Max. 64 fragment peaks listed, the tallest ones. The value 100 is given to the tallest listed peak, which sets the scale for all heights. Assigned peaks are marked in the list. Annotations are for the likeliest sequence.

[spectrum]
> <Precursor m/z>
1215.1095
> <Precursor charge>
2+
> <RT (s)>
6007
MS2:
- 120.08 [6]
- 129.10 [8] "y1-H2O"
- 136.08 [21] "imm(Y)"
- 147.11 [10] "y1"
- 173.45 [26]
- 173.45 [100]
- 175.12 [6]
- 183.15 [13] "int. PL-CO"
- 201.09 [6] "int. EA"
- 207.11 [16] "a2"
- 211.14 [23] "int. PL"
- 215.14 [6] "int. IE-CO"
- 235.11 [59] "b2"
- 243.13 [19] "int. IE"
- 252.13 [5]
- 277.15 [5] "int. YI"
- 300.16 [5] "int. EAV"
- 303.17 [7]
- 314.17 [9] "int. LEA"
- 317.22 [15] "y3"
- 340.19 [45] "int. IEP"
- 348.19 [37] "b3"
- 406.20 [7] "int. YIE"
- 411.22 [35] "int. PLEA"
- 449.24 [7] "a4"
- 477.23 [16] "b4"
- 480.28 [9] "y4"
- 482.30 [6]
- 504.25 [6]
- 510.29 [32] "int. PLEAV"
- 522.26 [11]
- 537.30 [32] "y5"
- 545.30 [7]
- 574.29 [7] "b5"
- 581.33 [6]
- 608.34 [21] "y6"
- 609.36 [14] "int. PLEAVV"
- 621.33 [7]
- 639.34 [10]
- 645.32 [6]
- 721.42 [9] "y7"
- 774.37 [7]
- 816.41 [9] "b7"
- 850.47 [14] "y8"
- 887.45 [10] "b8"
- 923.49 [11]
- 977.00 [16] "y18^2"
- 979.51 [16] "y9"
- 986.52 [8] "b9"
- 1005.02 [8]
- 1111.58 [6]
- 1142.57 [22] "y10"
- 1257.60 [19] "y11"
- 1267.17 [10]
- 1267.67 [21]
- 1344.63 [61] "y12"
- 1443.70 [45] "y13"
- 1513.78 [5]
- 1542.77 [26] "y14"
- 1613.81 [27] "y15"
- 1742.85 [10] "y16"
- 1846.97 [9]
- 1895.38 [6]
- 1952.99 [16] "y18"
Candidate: AYIEPLEAVVSDYEELAGYGIK
Probability correct: 0.99
Modifications: none | Molecular formula: C112H169N23O37 | Calculated monoisotopic mass: 2428.2050 Da | Cleavages seen: 19 of 21 | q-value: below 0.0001 | Observed mass: 2428.204 Da

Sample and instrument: Species listed for the study: Sulfurospirillum multivorans and Sulfurospirillum cavolei NBRC 109482. Sample conditions: material: cells; extract: crude extract, short SDS gel cleanup. For digestion, trypsin was used. Instrument and fragmentation method: Orbitrap Fusion, HCD.